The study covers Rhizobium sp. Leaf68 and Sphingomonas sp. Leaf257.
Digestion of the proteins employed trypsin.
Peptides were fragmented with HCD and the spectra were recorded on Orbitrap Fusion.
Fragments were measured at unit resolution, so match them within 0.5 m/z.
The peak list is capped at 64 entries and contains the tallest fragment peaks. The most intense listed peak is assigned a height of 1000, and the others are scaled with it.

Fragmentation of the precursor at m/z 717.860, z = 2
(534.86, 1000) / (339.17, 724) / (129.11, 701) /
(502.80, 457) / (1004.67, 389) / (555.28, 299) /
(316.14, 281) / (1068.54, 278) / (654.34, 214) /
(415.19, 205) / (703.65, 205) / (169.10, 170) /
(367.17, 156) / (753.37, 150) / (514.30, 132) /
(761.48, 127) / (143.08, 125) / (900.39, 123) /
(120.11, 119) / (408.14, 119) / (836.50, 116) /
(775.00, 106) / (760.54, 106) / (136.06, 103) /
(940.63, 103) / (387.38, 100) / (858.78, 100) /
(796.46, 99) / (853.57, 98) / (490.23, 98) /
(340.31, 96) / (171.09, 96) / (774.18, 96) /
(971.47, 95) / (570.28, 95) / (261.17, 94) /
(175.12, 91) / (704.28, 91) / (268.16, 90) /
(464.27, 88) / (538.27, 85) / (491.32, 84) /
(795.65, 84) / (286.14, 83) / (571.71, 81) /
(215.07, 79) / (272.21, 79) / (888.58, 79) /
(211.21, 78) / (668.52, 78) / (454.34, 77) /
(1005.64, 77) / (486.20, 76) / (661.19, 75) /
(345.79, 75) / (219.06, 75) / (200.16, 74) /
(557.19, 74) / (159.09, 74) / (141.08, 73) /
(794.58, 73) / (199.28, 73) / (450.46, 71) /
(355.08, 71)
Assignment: [-17.0265]-QVGVPAM[+15.9949]VVFM[+15.9949]NK (confidence 99%)
Mods: cyclisation to pyroglutamate on the N-terminus, oxidation on M7 and oxidation on M11 | Formula: C64H103N15O18S2 | Theoretical neutral mass: 1433.7047 Da | Neutral mass: 1433.705 Da
Annotation: 120.11 -> imm F; 129.11 -> y1-H2O; 211.21 -> b2; 261.17 -> y2; 268.16 -> b3; 339.17 -> a4; 367.17 -> b4; 408.14 -> y3; 464.27 -> b5; 486.20 -> y8++; 534.86 -> y9++; 538.27 -> y4-NH3; 555.28 -> y4; 654.34 -> y5; 753.37 -> y6; 900.39 -> y7; 971.47 -> y8; 1068.54 -> y9